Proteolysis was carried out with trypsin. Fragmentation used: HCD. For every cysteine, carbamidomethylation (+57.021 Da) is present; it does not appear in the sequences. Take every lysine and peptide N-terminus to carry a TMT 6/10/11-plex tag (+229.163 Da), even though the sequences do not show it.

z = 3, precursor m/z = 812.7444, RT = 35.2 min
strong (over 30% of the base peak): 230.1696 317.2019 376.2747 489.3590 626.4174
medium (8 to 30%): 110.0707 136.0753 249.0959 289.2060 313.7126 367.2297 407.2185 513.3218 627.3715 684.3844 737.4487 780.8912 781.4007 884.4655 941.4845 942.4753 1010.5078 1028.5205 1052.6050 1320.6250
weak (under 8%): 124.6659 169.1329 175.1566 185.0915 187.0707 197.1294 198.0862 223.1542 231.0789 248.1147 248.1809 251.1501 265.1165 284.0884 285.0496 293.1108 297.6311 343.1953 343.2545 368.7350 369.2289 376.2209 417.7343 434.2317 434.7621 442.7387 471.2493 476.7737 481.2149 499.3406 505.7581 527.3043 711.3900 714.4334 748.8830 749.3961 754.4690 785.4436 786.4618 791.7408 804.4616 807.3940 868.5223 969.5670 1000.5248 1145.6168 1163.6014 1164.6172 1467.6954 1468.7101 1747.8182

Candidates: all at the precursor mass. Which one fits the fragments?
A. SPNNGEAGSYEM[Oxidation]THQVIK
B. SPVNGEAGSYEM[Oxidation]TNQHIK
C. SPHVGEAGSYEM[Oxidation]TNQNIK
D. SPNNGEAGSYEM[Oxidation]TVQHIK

Chosen: B (SPVNGEAGSYEM[Oxidation]TNQHIK). b and y ions matched: 3 for A, 16 for B, 3 for C and 6 for D.

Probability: 0.99
Marked peaks: imm(H) (110.0707) | imm(Y) (136.0753) | int(PV-CO) (169.1329) | int(GE) (187.0707) | int(PV) (197.1294) | int(HI-CO) (223.1542) | intact tag (230.1696) | int(HI) (251.1501) | int(YE-CO) (265.1165) | a1 (289.2060) | int(YE) (293.1108) | y3++ (313.7126) | b1 (317.2019) | y4-NH3++ (369.2289) | y1 (376.2747) | y5++ (434.7621) | y6-NH3++ (476.7737) | int(TNQH) (481.2149) | y2 (489.3590) | b3 (513.3218) | y3 (626.4174) | b4 (627.3715) | b5 (684.3844) | y4-NH3 (737.4487) | y4 (754.4690) | y5 (868.5223) | b7 (884.4655) | b8 (941.4845) | y6 (969.5670) | a9 (1000.5248) | b9-H2O (1010.5078) | b9 (1028.5205) | y7-CH4SO (1052.6050) | b11 (1320.6250)